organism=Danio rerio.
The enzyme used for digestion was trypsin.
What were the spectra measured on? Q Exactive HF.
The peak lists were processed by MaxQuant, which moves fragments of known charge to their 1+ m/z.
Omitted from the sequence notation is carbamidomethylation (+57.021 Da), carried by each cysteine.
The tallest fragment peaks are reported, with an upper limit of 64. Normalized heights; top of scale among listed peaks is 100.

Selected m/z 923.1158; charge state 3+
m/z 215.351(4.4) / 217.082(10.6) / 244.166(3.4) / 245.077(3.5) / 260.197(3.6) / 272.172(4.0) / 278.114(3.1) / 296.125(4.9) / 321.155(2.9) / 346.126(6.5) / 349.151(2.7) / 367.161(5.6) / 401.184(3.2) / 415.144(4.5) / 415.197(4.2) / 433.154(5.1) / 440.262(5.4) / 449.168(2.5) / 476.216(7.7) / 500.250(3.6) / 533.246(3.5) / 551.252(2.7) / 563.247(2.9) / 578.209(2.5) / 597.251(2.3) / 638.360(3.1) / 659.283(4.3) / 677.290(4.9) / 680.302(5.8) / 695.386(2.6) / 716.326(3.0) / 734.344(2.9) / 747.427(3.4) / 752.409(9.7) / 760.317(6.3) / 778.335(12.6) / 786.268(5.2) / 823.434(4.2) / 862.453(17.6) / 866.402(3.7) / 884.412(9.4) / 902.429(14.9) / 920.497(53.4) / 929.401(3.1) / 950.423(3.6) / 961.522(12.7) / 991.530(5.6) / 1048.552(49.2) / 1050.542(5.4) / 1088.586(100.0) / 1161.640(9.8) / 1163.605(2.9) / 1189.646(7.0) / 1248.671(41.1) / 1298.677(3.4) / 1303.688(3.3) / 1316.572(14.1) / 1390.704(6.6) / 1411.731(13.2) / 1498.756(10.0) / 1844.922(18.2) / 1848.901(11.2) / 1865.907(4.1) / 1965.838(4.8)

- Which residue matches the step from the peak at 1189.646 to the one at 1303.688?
  The match is asparagine (N): gap 114.042, residue mass 114.043.

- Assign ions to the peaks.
  272.172 y2; 440.262 y4; 638.360 y6; 695.386 y7; 752.409 y8; 823.434 y9; 920.497 y10; 991.530 y11; 1088.586 y12; 1189.646 y13; 1303.688 y14; 1390.704 y15; 1865.907 y19; 716.326 b7; 902.429 b9; 1848.901 y19-NH3; 296.125 b3-H2O; 367.161 b4-H2O; 551.252 b6-H2O; 884.412 b9-H2O; 476.216 int(PSYQ); 563.247 int(PSYQS); 677.290 int(PSYQSN)

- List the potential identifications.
  EPSAPSFSVPSYQSNTPAPAGGPTPAPR, almost certain, 99%

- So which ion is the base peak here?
  Ion y12 is the peak at m/z 1088.586: the last 12 residues (PAPAGGPTPAPR), charge 1+.

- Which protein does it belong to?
  Programmed cell death 6-interacting protein (pdcd6ip, A0A8M2B6D5), residues 718 to 745.